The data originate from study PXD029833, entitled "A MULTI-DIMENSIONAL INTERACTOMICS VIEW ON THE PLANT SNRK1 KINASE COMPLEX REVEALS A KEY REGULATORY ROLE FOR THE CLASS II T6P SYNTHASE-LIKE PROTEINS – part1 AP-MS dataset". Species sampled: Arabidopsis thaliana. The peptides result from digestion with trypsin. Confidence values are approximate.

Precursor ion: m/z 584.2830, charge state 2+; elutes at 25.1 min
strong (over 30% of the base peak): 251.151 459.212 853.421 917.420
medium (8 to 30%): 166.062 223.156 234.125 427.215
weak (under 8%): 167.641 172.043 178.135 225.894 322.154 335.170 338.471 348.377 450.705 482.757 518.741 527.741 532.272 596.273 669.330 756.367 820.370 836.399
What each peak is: y2 (322.15) | y3 (459.21) | y4 (596.27) | y6 (820.37) | y7 (917.42) | y8^2 (527.74) | b2 (251.15) | y4-CH4SO (532.27) | y5-CH4SO (669.33) | y6-CH4SO (756.37) | y7-CH4SO (853.42) | y7-NH3^2 (450.71) | y8-H2O^2 (518.74) | a2 (223.16)
Top hit: IHPSHHHM(+15.99)R
ID confidence: confident, 99%
PTMs: oxidation on M8
Mass error: -0.1 ppm
Matched intensity: 78%
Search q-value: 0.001
Order not fixed by the main ion series: S4-H5, M8-R9